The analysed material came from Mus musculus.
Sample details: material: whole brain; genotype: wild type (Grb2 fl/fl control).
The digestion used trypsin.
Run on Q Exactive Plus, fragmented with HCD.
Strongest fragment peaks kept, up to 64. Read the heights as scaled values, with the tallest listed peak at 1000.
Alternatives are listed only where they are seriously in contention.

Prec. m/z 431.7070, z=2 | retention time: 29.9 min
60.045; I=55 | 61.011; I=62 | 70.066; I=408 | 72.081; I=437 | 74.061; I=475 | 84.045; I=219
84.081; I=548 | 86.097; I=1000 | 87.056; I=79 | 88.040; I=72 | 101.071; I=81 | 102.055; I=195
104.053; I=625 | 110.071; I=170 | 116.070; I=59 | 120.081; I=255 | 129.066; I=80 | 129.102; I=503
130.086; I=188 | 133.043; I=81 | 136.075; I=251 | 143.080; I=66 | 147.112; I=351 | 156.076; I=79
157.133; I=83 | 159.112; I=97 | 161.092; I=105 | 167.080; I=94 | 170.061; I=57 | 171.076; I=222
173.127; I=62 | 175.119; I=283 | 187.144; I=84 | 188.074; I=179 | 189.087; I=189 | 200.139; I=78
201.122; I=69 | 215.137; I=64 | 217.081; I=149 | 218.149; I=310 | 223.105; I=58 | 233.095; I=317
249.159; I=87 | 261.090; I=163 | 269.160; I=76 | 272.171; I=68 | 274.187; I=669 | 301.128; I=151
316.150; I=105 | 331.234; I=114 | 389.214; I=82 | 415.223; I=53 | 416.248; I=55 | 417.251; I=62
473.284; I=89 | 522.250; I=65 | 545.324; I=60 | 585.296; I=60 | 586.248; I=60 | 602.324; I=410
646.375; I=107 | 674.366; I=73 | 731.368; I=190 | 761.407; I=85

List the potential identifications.
MENVDVR
Reliability: 99%

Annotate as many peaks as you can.
72.08 imm V | 84.05 imm E-H2O | 87.06 imm N | 88.04 imm D | 102.06 imm E | 104.05 imm M | 175.12 y1+ | 233.10 a2+ | 261.09 b2+ | 274.19 y2+ | 389.21 y3+ | 585.30 y5-NH3+ | 602.32 y5+ | 731.37 y6+